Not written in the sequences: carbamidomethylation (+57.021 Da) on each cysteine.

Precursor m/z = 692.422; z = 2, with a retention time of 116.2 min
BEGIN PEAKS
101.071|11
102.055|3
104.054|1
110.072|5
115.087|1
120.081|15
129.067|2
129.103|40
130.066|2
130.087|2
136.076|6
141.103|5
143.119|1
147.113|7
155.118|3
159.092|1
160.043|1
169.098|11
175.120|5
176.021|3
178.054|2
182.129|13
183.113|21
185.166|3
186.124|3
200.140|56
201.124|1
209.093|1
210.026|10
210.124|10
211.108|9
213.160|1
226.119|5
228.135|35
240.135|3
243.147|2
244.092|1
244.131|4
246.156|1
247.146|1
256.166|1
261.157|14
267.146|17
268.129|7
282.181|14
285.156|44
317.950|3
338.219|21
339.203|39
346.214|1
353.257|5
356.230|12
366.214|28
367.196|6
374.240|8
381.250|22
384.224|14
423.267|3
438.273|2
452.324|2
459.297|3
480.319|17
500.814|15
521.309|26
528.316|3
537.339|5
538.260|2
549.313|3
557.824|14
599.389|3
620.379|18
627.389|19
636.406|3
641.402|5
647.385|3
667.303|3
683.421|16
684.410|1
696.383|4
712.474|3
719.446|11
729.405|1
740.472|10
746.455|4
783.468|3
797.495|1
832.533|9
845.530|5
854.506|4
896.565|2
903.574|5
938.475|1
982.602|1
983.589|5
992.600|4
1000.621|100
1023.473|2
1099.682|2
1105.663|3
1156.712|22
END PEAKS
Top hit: QVGVPALVVFLNK
Probability correct: 0.75
Other possibilities: QVGVPAIVVFLNK (0.20)
I/L variants: identical fragment masses.
Measured neutral mass: 1382.829 Da
Interpreted peaks (best match): 101.071 a1, 120.081 F immonium, 129.103 y1-H2O, 130.087 y1-NH3, 141.103 internal PA-CO, 147.113 y1, 169.098 internal PA, 185.166 internal LV-CO, 200.140 a2, 210.124 b2-H2O, 211.108 b2-NH3, 213.160 internal LV, 228.135 b2, 243.147 y2-H2O, 244.131 y2-NH3, 247.146 internal VF, 256.166 internal VGV, 261.157 y2, 267.146 b3-H2O, 268.129 b3-NH3, 282.181 internal PAL, 285.156 b3, 346.214 internal VVF, 356.230 y3-H2O, 366.214 b4-H2O, 367.196 b4-NH3, 374.240 y3, 381.250 internal VPAL, 384.224 b4, 459.297 internal LVVF, 480.319 internal PALVV, 500.814 y9²⁺, 521.309 y4, 620.379 y5, 627.389 internal PALVVF, 647.385 b7-H2O, 683.421 precursor-H2O²⁺, 719.446 y6, 746.455 b8-H2O, 832.533 y7, 845.530 b9-H2O, 903.574 y8, 983.589 y9-NH3, 992.600 b10-H2O, 1000.621 y9, 1099.682 y10, 1156.712 y11

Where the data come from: Proteins were cut into peptides with trypsin. Instrument for these spectra: Q Exactive.